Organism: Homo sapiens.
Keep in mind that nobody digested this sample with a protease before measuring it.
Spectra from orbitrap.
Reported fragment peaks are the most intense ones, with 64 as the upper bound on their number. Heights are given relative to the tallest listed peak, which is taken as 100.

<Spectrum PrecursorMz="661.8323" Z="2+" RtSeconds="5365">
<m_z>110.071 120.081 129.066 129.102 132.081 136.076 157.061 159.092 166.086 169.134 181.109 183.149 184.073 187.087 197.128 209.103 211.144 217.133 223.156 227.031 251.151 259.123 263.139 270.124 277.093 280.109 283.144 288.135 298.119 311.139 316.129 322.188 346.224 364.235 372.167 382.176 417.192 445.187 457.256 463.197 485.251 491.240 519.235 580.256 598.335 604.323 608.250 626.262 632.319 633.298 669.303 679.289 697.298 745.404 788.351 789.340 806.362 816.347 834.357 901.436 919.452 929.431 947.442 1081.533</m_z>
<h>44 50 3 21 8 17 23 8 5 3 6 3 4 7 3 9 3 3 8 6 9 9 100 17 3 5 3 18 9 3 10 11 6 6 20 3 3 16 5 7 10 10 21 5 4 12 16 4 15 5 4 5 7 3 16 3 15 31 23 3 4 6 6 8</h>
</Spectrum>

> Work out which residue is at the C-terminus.
It is phenylalanine (F).

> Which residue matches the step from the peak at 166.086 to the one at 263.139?
The two peaks differ by 97.053; this matches proline (P), residue mass 97.053.

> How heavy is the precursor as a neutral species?
A neutral mass of 1321.650 Da follows from (m/z − 1.00728) × 2.

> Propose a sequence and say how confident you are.
EWFYAHIIPF
Confidence: 0.99
Close rivals: none

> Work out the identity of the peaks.
110.07 [immonium H] | 120.08 [immonium F] | 136.08 [immonium Y] | 159.09 [immonium W] | 166.09 [y(1)] | 181.11 [int AH-CO] | 183.15 [int IP-CO] | 209.10 [int AH] | 211.14 [int IP] | 223.16 [int HI-CO] | 251.15 [int HI] | 263.14 [y(2)] | 283.14 [int FY-CO] | 288.14 [a(2)] | 298.12 [b(2)-H2O] | 311.14 [int FY] | 316.13 [b(2)] | 322.19 [int AHI] | 364.24 [int HII] | 372.17 [int YAH] | 382.18 [int FYA] | 445.19 [b(3)-H2O] | 463.20 [b(3)] | 485.25 [int YAHI] | 519.24 [int FYAH] | 608.25 [b(4)-H2O] | 626.26 [b(4)] | 669.30 [a(5)] | 679.29 [b(5)-H2O] | 697.30 [b(5)] | 806.36 [a(6)] | 816.35 [b(6)-H2O] | 834.36 [b(6)] | 919.45 [a(7)] | 929.43 [b(7)-H2O] | 947.44 [b(7)]

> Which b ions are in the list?
b2, b3, b4, b5, b6 and b7.

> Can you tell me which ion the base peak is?
Peak m/z 263.139 -> y(2): the last 2 residues (PF), charge 1+.